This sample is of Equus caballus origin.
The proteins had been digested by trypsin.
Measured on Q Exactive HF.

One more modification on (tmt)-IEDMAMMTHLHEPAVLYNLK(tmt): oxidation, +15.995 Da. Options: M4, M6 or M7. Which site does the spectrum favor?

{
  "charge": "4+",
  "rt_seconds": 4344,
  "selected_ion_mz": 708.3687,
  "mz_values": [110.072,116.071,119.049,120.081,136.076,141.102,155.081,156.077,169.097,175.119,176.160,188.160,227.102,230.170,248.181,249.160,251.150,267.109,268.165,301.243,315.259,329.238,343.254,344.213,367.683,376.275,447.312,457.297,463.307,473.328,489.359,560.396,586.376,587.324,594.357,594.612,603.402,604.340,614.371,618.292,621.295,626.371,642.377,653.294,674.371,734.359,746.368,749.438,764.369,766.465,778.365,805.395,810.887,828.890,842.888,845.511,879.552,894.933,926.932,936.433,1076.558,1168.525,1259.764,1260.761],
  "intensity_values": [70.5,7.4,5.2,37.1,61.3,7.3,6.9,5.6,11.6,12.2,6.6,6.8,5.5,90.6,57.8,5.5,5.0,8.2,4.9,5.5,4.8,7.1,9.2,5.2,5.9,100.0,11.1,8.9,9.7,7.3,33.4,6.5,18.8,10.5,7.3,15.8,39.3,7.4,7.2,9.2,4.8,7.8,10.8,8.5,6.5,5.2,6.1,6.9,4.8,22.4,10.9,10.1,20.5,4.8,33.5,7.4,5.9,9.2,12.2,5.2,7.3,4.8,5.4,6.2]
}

The site that agrees with b4 at 734.359 and b5 at 805.395 is M4 and not M6. When tested against b4 at 734.359, b5 at 805.395 and b6 at 936.433, the placement at M4 holds and the placement at M7 does not. site: M4 | peptide: (tmt)-IEDM(ox)AMMTHLHEPAVLYNLK(tmt).

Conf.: 99%
Peak assignments:
376.275: y1
489.359: y2
603.402: y3
766.465: y4
879.552: y5
343.254: b1
587.324: b3
734.359: b4
805.395: b5
936.433: b6
1168.525: b8
653.294: b9^2+
778.365: b11^2+
842.888: b12^2+
594.612: b13^3+
926.932: b14^2+
618.292: b14^3+
586.376: y3-17
749.438: y4-17
315.259: a1
141.102: internal PA-28
169.097: internal PA
227.102: internal EP
251.150: internal HL
267.109: internal HE
268.165: internal PAV
110.072: imm H
136.076: imm Y
230.170: whole tag